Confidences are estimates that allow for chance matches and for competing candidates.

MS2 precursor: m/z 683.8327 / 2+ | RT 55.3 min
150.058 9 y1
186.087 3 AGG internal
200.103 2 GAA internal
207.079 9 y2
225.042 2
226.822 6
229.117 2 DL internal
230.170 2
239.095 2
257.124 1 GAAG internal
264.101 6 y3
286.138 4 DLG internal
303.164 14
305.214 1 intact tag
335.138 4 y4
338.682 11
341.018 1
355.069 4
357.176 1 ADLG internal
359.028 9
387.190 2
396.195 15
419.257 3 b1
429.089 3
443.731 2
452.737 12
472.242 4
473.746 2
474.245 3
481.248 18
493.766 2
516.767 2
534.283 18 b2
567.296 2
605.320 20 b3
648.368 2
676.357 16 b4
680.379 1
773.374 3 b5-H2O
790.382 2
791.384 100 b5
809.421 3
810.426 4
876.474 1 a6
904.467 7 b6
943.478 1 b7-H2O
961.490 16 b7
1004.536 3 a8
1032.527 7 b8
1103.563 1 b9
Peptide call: (tmtpro)-NDAADLGAAGGM (99%)
PTMs: a TMTpro tag on the N-terminus
Precursor mass error: -0.8 ppm
Bond coverage: 11 of 11
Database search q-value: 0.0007
Neutral mass: 1365.651 Da
Specificity: one end was not made by the enzyme

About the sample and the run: The digest was prepared with trypsin. MS/MS acquired on Orbitrap Fusion Lumos.